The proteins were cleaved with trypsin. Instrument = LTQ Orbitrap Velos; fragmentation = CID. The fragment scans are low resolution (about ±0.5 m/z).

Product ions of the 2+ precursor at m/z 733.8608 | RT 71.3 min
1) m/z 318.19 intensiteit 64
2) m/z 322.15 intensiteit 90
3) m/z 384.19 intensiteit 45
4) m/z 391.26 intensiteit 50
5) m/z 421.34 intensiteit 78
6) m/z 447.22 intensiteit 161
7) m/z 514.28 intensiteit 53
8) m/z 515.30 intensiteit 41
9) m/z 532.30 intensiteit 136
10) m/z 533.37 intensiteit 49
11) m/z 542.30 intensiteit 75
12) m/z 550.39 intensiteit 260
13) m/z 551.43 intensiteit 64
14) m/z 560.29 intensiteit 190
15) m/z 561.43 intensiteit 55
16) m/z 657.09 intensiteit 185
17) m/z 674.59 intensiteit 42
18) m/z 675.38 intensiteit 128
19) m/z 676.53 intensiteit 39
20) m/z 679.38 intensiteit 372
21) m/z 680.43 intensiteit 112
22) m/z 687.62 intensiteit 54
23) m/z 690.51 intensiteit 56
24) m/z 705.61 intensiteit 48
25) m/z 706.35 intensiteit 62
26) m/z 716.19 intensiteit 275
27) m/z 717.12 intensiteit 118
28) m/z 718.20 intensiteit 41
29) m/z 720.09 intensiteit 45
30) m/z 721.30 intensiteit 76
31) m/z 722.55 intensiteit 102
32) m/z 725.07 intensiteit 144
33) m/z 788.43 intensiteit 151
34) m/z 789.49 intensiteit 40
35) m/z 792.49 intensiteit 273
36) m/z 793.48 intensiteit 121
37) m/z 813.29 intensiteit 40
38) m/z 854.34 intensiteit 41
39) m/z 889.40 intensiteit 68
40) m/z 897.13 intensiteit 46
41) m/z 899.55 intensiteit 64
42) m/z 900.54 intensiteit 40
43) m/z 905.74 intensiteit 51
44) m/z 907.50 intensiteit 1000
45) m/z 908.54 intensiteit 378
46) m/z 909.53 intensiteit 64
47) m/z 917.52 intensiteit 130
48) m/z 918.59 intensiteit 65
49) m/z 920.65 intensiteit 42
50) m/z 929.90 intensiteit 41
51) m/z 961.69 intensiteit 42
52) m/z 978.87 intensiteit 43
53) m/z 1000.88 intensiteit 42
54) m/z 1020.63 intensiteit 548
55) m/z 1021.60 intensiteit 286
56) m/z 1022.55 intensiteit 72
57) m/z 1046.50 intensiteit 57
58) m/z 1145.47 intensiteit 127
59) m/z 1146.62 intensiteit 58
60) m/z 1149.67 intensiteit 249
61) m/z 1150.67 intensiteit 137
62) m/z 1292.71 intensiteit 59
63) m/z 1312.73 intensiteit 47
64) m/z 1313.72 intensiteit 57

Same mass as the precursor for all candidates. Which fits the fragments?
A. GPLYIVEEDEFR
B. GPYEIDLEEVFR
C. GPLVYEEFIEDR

GPYEIDLEEVFR, option B. Matches among the b and y ions: 6 for A, 20 for B and 8 for C.

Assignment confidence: near certain
Fragment annotation:
| m/z | ion |
|---|---|
| 318.19 | b3 |
| 322.15 | y2 |
| 421.34 | y3 |
| 447.22 | b4 |
| 532.30 | a5 or y4-H2O |
| 542.30 | b5-H2O |
| 550.39 | y4 |
| 551.43 | y4 isotope |
| 560.29 | b5 |
| 561.43 | b5 isotope |
| 657.09 | y10(2+) |
| 675.38 | b6 |
| 676.53 | b6 isotope |
| 679.38 | y5 |
| 680.43 | y5 isotope |
| 725.07 | p-H2O(2+) |
| 788.43 | b7 |
| 789.49 | b7 isotope |
| 792.49 | y6 |
| 793.48 | y6 isotope |
| 899.55 | b8-H2O |
| 900.54 | b8-H2O isotope |
| 907.50 | y7 |
| 908.54 | y7 isotope |
| 917.52 | b8 |
| 918.59 | b8 isotope |
| 1020.63 | y8 |
| 1021.60 | y8 isotope |
| 1046.50 | b9 |
| 1145.47 | b10 |
| 1146.62 | b10 isotope |
| 1149.67 | y9 |
| 1150.67 | y9 isotope |
| 1292.71 | b11 |
| 1312.73 | y10 |